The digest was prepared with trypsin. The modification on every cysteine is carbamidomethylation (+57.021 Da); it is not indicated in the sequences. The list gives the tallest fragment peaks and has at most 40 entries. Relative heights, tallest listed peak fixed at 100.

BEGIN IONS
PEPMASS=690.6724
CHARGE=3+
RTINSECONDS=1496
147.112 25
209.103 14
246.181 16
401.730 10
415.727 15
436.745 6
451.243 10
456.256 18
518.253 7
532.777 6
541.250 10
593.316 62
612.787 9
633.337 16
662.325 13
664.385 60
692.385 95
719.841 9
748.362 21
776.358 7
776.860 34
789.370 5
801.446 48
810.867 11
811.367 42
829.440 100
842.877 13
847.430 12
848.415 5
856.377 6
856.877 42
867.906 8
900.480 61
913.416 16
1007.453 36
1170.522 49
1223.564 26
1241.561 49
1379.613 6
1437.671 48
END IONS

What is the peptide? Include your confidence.
RGIEHVHAYCVDNCLVK
Estimated probability: 99%

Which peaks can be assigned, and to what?
147.112 = y1, 209.103 = internal HA, 246.181 = y2, 456.256 = b4, 593.316 = b5, 633.337 = y5, 664.385 = a6, 692.385 = b6, 748.362 = y6, 776.358 = b13++, 801.446 = a7, 829.440 = b7, 847.430 = y7, 856.377 = b14++, 900.480 = b8, 1007.453 = y8, 1170.522 = y9, 1223.564 = b10, 1241.561 = y10, 1437.671 = b12

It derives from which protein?
UDP-N-acetylglucosamine diphosphorylase (SMACR_12608, A0A8S9A7S6), residues 251 to 267.